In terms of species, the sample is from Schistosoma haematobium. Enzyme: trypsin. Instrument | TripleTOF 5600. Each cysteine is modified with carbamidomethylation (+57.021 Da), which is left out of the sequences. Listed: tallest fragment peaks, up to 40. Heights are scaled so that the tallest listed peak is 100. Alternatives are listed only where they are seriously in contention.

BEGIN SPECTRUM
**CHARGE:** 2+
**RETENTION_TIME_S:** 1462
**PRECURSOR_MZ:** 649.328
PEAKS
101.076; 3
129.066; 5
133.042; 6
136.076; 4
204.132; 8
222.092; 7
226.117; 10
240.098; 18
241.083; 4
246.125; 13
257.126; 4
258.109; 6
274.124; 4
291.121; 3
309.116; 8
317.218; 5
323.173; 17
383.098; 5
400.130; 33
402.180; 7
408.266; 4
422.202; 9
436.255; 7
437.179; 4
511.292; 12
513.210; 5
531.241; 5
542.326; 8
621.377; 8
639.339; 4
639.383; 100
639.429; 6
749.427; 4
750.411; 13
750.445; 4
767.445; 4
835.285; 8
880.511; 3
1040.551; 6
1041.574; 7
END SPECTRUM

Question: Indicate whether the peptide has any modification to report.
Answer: None to report.

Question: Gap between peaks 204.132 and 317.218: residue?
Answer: Gap of 113.086 observed, consistent with residue mass 113.084 for leucine or isoleucine (L/I).

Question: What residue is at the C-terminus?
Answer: Lysine [K].

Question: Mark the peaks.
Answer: [(133.042, "immonium C(cam)"), (204.132, "y2"), (226.117, "internal-QP"), (240.098, "b2-H2O"), (241.083, "b2-NH3"), (258.109, "b2"), (317.218, "y3"), (323.173, "internal-QPP"), (400.130, "b3-H2O"), (402.180, "internal-QCL"), (436.255, "internal-LQPP"), (513.210, "b4-H2O"), (542.326, "y5"), (639.383, "y6"), (750.411, "y7-NH3"), (767.445, "y7"), (880.511, "y8"), (1040.551, "y9")]

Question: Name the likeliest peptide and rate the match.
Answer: EQCLQPPQIGK
Posterior probability: 99%
Alternative assignments: none

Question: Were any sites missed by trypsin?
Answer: There are none.

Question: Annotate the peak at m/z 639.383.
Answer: m/z 639.383 is assigned as y6, that is, the last 6 residues (PPQIGK), charge 1+.